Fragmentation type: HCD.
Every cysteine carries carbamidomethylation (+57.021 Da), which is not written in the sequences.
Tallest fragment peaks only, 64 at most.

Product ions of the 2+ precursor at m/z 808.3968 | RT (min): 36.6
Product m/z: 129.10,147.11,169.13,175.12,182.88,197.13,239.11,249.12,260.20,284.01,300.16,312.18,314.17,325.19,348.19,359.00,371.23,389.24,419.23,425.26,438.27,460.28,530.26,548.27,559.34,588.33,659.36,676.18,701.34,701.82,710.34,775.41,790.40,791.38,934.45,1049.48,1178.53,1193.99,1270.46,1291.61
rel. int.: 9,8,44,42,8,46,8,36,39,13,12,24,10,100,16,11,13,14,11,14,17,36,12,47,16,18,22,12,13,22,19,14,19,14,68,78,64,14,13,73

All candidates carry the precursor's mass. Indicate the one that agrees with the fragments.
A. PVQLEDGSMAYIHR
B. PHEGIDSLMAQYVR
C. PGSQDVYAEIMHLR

Answer: A (PVQLEDGSMAYIHR). The counts of b and y ions that match are 14 for A, 1 for B and 2 for C.

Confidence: confident
Identified fragments:
b3: 325.19
y9: 1049.48
y11: 1291.61
y8: 934.45
y10: 1178.53
b2: 197.13
a2: 169.13
y1: 175.12
y2: 312.18
y12-NH3^2: 701.82
y5: 659.36
y6: 790.40
y12^2: 710.34
y4: 588.33
b4: 438.27
internal AYI: 348.19
y3: 425.26
y12-H2O^2: 701.34